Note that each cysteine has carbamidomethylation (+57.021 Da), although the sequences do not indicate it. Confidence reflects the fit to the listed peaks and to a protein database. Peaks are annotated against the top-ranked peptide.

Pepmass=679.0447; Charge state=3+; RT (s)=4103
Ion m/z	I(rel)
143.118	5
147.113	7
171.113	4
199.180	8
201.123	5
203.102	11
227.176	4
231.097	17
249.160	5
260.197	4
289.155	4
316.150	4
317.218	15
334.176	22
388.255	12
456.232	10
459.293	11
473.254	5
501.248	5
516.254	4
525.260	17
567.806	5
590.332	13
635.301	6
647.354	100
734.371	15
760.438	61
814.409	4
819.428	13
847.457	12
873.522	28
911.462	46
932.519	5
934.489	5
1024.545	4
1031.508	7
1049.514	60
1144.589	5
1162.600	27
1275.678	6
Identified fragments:
m/z 147.113: y1
m/z 260.197: y2
m/z 317.218: y3
m/z 388.255: y4
m/z 459.293: y5
m/z 590.332: y6
m/z 647.354: y7
m/z 760.438: y8
m/z 873.522: y9
m/z 231.097: b2
m/z 635.301: b5
m/z 734.371: b6
m/z 847.457: b7
m/z 934.489: b8
m/z 1049.514: b9
m/z 525.260: b9^2
m/z 1162.600: b10
m/z 1275.678: b11
m/z 1031.508: b9-H2O
m/z 516.254: b9-H2O^2
m/z 1144.589: b10-H2O
m/z 203.102: a2
m/z 143.118: LG-CO internal
m/z 171.113: LG internal
m/z 199.180: IL-CO internal
m/z 201.123: LS internal
m/z 227.176: IL internal
m/z 316.150: LSD internal
Best candidate: TEFKEVLSDILLGMAAGLK
ID confidence: 99%
Not ruled out: none
Mods: none
Elemental formula: C92H155N21O28S
Explained intensity: 79%
Backbone bonds with an ion: 15 of 18
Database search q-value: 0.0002
Observed mass: 2034.112 Da

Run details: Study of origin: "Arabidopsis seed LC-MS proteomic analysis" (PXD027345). The sample was sourced from Arabidopsis thaliana. The sample: strain: Columbia-0; material: germinating seeds; genotype: wild type; extract: total protein, chloroform/methanol precipitation, tryptic digest. Proteolysis was carried out with trypsin. Data were collected with HCD fragmentation on Q Exactive HF.